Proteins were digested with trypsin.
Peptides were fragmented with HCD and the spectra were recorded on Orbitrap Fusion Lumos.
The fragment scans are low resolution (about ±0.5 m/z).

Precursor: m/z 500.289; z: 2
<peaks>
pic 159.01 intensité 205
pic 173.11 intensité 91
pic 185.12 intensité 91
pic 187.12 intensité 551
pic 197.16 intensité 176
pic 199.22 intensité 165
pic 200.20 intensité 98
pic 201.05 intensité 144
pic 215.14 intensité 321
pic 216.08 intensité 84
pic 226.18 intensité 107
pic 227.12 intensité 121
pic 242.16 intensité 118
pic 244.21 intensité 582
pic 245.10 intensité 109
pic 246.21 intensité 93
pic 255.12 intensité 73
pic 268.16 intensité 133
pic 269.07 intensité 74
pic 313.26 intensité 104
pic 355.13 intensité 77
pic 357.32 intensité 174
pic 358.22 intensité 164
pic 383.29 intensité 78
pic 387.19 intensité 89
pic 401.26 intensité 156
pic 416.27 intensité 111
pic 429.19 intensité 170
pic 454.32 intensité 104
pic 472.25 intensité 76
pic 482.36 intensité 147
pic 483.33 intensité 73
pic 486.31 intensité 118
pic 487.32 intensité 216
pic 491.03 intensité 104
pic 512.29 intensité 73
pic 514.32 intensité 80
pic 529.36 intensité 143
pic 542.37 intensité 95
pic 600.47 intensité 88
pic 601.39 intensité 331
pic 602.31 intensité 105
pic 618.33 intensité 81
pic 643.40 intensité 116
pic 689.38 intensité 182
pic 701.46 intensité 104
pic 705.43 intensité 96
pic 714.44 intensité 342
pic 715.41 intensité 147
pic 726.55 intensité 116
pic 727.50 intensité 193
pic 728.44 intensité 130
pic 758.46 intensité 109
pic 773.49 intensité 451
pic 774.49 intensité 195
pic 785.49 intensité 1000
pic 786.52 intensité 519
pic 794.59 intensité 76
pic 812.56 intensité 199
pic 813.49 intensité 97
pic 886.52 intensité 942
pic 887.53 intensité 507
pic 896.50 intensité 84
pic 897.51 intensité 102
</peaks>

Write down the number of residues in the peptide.
9 residues in total.

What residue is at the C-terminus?
Lysine, symbol K.

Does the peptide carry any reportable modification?
Nope.

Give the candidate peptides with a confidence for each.
* ITALDELPK (prob. 99%)

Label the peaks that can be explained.
785.49 y7 | 886.52 y8 | 244.21 y2 | 187.12 a2 | 786.52 y7 isotope | 887.53 y8 isotope | 714.44 y6 | 601.39 y5 | 215.14 b2 | 197.16 b2-H2O | 357.32 y3 | 715.41 y6 isotope | 268.16 b3-H2O | 486.31 y4 | 643.40 b6 | 226.18 y2-H2O | 602.31 y5 isotope | 514.32 b5